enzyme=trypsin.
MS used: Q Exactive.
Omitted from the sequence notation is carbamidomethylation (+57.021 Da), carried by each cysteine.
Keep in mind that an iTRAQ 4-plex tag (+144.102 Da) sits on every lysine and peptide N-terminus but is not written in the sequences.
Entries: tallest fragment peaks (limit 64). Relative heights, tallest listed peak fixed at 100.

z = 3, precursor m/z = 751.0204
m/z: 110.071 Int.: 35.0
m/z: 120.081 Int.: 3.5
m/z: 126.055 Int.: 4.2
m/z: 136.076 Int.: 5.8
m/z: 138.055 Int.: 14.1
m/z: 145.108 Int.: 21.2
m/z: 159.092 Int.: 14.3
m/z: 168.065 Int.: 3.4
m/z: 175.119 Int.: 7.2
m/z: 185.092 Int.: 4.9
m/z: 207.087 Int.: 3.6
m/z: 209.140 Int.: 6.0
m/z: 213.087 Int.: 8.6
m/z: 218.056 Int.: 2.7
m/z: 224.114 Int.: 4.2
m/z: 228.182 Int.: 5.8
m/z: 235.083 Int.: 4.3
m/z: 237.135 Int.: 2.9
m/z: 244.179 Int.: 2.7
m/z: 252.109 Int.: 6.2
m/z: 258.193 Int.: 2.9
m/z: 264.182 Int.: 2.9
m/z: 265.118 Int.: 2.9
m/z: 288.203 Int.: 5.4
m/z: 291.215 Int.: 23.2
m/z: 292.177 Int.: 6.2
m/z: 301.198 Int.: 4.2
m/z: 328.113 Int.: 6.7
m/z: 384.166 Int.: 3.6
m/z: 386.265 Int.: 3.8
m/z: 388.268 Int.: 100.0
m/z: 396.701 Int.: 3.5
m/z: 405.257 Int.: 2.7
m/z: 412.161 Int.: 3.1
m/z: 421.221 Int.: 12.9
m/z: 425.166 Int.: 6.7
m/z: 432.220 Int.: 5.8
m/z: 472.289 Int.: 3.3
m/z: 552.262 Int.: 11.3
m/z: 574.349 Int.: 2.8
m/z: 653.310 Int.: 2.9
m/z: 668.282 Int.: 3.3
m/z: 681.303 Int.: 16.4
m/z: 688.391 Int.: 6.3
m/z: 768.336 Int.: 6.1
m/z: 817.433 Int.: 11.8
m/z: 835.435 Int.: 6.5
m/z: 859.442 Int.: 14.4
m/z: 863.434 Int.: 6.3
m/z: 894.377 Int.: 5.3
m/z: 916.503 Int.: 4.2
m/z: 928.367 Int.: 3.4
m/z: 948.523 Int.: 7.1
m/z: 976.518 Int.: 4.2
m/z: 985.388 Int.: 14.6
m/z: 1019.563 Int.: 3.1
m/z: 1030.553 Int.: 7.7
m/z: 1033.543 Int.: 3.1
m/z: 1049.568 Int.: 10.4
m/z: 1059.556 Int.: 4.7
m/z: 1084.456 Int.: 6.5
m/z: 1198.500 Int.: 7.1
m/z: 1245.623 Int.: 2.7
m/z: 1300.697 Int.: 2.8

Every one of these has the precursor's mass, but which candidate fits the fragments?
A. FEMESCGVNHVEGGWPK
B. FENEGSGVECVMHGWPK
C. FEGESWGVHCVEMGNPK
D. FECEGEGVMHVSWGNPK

A: FEMESCGVNHVEGGWPK. b and y ions matched in the spectrum: 16 for A, 5 for B, 4 for C and 4 for D.

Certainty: secure, 99%
Annotated peaks: 388.268 y2; 110.071 Imm-H; 291.215 y1; 145.108 whole tag; 681.303 b4; 985.388 b7; 159.092 Imm-W; 421.221 b2; 817.433 y6; 552.262 b3; 1198.500 b9; 1084.456 b8; 688.391 y5; 252.109 int. NH; 292.177 b1; 768.336 b5; 209.140 int. HV-CO; 224.114 int. NH-CO; 916.503 y7; 120.081 Imm-F; 928.367 b6; 668.282 b10^2; 264.182 a1; 237.135 int. HV; 653.310 a4; 574.349 y3